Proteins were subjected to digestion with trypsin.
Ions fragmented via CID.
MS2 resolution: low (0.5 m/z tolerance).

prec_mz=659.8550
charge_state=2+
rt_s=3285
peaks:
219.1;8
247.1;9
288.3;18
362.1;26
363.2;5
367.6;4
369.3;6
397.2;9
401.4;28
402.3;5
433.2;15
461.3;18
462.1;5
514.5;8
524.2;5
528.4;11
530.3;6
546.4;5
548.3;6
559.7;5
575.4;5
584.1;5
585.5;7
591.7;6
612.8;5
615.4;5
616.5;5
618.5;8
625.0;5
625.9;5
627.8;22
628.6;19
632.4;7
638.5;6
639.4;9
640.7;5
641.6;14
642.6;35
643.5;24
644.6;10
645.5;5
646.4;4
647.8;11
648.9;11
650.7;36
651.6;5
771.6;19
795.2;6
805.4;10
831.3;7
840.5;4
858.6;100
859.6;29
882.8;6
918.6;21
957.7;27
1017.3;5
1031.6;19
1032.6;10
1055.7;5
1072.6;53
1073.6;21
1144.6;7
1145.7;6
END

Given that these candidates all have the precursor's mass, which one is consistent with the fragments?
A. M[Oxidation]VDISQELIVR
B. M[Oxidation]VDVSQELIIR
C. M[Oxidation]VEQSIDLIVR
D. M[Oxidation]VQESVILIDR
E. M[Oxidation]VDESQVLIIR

Which one? B, M[Oxidation]VDVSQELIIR. Counting the matched b and y ions gives 5 for A, 16 for B, 5 for C, 4 for D and 11 for E.

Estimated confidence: confident
Explained peaks: 288.3 y2+, 401.4 y3+, 514.5 y4+, 643.5 y5+, 771.6 y6+, 858.6 y7+, 957.7 y8+, 1072.6 y9+, 247.1 b2+, 362.1 b3+, 461.3 b4+, 548.3 b5+, 805.4 b7+, 918.6 b8+, 1031.6 b9+, 1144.6 b10+, 840.5 y7-H2O+, 1055.7 y9-NH3+, 530.3 b5-H2O+, 219.1 a2+, 433.2 a4+, 650.7 parent-H2O++, 363.2 b3+ 13C, 402.3 y3+ 13C, 462.1 b4+ 13C, 644.6 y5+ 13C, 859.6 y7+ 13C, 1032.6 b9+ 13C, 1073.6 y9+ 13C, 1145.7 b10+ 13C